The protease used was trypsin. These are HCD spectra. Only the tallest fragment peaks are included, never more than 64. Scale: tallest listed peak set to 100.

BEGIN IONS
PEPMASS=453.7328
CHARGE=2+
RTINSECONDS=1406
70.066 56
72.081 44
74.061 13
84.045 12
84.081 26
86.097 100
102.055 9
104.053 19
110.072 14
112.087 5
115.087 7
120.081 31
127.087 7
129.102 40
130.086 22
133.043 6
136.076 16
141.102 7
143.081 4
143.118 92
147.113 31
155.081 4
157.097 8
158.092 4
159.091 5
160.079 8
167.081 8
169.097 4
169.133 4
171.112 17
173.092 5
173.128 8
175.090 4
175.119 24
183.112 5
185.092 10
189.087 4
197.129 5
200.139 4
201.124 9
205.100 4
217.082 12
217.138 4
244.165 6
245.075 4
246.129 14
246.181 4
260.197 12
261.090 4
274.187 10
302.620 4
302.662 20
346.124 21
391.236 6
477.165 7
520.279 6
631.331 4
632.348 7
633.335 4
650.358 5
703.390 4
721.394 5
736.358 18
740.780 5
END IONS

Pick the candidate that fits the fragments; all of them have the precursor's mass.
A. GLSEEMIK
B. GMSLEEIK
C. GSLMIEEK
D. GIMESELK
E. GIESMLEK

A - GLSEEMIK.

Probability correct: 99%
Annotation:
immonium L/I	86.097
a2+	143.118
y1-H2O+	129.102
y1+	147.113
immonium K-NH3	84.081
y1-NH3+	130.086
int SEE	346.124
immonium M	104.053
y6+	736.358
b2+	171.112
immonium E-H2O	84.045
y2+	260.197
immonium E	102.055
int SEEM	477.165
y3+	391.236
y4+	520.279